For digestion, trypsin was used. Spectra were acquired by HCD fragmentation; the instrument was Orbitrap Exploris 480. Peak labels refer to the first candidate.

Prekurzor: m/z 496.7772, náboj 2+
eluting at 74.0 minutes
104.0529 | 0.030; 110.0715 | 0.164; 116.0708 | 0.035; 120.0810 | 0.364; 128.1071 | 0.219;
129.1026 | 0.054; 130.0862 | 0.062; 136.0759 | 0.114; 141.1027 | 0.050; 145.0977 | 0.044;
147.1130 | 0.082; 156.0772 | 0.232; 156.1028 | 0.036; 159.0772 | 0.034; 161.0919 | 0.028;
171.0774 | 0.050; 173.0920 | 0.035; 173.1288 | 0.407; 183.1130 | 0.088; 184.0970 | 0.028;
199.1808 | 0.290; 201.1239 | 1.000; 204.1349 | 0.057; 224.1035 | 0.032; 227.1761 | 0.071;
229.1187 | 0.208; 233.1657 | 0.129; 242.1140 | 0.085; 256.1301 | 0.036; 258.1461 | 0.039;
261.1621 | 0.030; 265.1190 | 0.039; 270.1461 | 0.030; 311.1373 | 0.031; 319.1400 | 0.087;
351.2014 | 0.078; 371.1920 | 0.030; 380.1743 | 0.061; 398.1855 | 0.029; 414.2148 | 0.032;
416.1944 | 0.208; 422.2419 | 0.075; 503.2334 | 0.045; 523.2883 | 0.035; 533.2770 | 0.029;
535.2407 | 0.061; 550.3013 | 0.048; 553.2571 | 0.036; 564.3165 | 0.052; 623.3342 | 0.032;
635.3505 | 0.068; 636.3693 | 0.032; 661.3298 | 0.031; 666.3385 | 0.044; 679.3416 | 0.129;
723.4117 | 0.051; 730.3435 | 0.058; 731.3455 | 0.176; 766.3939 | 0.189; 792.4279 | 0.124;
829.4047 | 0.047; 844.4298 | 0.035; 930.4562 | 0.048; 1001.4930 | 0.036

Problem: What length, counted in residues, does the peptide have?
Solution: It has 9 residues.

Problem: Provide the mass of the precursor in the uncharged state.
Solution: 991.540 Da = 2 × (m/z − 1.00728).

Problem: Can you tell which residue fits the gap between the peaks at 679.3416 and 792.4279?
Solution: gap=113.0863; residue=leucine or isoleucine (L/I); residue mass=113.0841

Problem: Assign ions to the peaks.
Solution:
mz,ion
120.0810,immonium F
129.1026,y1-H2O
130.0862,y1-NH3
147.1130,y1
173.1288,a2
183.1130,b2-H2O
199.1808,int(LI-CO)
201.1239,b2
204.1349,y2
227.1761,int(LI)
351.2014,y3
371.1920,int(IEQ)
422.2419,y4
533.2770,y5-NH3
550.3013,y5
661.3298,y6-H2O
679.3416,y6
792.4279,y7
829.4047,b8-NH3

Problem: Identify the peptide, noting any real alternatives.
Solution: SLIEQAFGK - secure
Another precursor seems to contribute: DLASTATYLHPYH/3 at m/z 496.91, with y1 156.0772, b2 229.1187, y2 319.1400, y3 416.1944, y4 553.2571, y5 666.3385, y8 1001.4930